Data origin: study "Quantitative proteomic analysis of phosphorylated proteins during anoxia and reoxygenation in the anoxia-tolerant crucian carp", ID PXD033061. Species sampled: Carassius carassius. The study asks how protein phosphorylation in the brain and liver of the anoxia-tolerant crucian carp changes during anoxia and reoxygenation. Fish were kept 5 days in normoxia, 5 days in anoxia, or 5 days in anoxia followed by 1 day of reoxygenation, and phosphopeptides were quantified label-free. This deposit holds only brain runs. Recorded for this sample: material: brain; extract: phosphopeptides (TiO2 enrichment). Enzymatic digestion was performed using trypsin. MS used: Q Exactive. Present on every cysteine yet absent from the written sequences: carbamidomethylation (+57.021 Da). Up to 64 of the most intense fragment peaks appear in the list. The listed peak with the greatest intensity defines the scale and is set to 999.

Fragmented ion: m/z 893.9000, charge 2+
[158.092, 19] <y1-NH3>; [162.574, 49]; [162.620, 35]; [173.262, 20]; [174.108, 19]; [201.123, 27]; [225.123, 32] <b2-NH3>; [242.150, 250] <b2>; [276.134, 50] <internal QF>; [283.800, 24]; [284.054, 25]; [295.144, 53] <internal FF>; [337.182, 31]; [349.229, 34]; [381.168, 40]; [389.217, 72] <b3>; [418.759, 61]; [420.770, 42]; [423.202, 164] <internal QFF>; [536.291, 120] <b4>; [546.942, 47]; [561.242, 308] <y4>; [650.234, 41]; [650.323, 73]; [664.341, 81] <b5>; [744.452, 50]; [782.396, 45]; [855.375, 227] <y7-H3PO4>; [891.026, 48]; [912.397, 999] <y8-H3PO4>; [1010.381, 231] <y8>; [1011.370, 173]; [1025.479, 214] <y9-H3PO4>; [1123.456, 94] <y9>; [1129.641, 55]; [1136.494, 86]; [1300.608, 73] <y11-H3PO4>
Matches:
1) LQFFQIGPQS(ph)PCER | 99%
Calculated monoisotopic mass: 1785.7910 Da; Precursor mass error: -3.1 ppm; Matched intensity: 74%; Precursor neutral mass: 1785.785 Da; Residues whose order the peaks leave open: L1-Q2, G7-S10, P11-R14